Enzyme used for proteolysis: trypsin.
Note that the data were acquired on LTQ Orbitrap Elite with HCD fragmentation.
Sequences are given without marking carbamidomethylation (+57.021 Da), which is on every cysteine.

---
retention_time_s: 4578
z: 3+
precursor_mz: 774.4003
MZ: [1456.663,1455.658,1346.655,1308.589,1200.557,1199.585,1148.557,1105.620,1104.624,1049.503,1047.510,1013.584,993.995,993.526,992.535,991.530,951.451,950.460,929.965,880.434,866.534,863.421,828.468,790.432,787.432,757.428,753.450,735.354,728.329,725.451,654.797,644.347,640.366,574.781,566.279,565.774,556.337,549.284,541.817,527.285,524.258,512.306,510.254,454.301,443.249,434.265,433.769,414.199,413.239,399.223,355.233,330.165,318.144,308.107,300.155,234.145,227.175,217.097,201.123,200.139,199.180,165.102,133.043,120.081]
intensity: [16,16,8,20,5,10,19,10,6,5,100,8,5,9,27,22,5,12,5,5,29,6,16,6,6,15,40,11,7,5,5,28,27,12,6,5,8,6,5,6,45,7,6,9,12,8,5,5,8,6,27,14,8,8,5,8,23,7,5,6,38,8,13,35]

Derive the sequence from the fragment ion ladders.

Taking the precursor at m/z 774.4003 with its charge of 3+, we get a neutral mass of 2320.179 Da.

y series, C-terminal residue first, counted from water plus a proton (19.018):
y2 234.145: +215.127 = perhaps K + S (order unknown)
y4 434.265: +200.120 = perhaps L/I + S, or T + V (order unknown)
y5 549.284: +115.019 = D
y7 863.421: +314.137 = perhaps Q + W (order unknown)
y8 950.460: +87.039 = S
y9 1047.510: +97.050 = P
y10 1148.557: +101.047 = T
y11 1308.589: +160.032 = C(+57.02)
y12 1455.658: +147.069 = F
Gap between the last y ion and the whole peptide (MH+): 865.53 = an open gap

b series, N-terminal end first, starting from the mass of a proton (1.007):
b2 227.175: +226.168 = a mass that would fit L/I + L/I
b3 355.233: +128.058 = Q
b4 454.301: +99.068 = V
b ion 640.366: +186.065 = perhaps W, or A + D, or E + G (order unknown)
b ion 753.450: +113.084 = L/I
b ion 866.534: +113.084 = L/I

Reading, N- to C-terminus: (226.168 Da)QV(186.065 Da)LLFCTPS(314.137 Da)D(200.120 Da)(215.127 Da) (unresolved stretches are given as masses). Leu and Ile weigh the same, so both are written L.

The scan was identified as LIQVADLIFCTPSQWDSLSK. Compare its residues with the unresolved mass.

226.168 Da is LI, whose residues add up to 226.168.
186.065 Da is AD, whose residues add up to 186.064.
314.137 Da is QW, whose residues add up to 314.138.
200.120 Da is SL, whose residues add up to 200.116.
215.127 Da is SK, whose residues add up to 215.127.
Calculated mass 2320.177 Da; observed 2320.179 Da.

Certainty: 99%
Marked peaks: 120.081 = Imm-F; 133.043 = Imm-C(cam); 199.180 = a2; 201.123 = internal SL; 227.175 = b2; 234.145 = y2; 300.155 = internal ADL; 308.107 = internal FC; 355.233 = b3; 399.223 = internal VADL; 413.239 = internal ADLI; 414.199 = internal QVAD; 434.265 = y4; 454.301 = b4; 524.258 = y9++; 549.284 = y5; 565.774 = y10-H2O++; 566.279 = y10-H2O++ isotope; 574.781 = y10++; 640.366 = b6; 654.797 = y11++; 725.451 = a7; 728.329 = y12++; 753.450 = b7; 863.421 = y7; 866.534 = b8; 950.460 = y8; 1047.510 = y9; 1148.557 = y10; 1308.589 = y11; 1455.658 = y12; 1456.663 = y12 isotope